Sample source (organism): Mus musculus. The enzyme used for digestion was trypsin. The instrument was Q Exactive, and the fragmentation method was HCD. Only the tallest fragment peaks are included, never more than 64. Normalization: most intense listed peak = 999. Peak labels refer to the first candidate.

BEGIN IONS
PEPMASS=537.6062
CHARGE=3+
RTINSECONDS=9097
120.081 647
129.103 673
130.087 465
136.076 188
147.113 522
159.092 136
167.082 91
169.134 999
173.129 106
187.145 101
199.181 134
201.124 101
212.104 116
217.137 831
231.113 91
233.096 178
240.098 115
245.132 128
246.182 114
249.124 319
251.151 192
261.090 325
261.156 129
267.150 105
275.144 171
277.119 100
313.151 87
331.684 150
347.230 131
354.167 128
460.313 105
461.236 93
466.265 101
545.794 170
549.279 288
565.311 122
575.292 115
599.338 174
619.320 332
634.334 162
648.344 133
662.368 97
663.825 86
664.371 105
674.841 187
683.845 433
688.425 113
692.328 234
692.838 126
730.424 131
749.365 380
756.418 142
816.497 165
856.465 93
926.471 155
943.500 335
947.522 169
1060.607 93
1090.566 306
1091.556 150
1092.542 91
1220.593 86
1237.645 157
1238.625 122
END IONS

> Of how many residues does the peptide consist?
A total of 12 residues.

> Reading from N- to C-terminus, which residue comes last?
K (lysine).

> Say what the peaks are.
y1 = 147.113; y2 = 261.156; y6 = 856.465; y7 = 943.500; y8 = 1090.566; y8++ = 545.794; y9 = 1237.645; y9++ = 619.320; y10++ = 683.845; y11++ = 749.365; b2 = 245.132; y1-H2O = 129.103; y1-NH3 = 130.087; y7-NH3 = 926.471; y10-H2O++ = 674.841; a2 = 217.137; internal-SL-CO = 173.129; internal-SL = 201.124; internal-ME-CO = 233.096; internal-EF-CO = 249.124; internal-ME = 261.090; internal-EF = 277.119; imm(F) = 120.081; imm(Y) = 136.076

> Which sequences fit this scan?
1. IMEFFSLRYYNK - 0.99

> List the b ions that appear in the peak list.
b2.

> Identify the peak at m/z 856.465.
m/z 856.465 is labelled y6, which refers to the last 6 residues (LRYYNK), charge 1+.

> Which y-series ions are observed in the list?
y1, y2, y6, y7, y8, y9, y10 and y11.

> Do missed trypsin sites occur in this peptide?
Yes; the enzyme missed 1, after R8.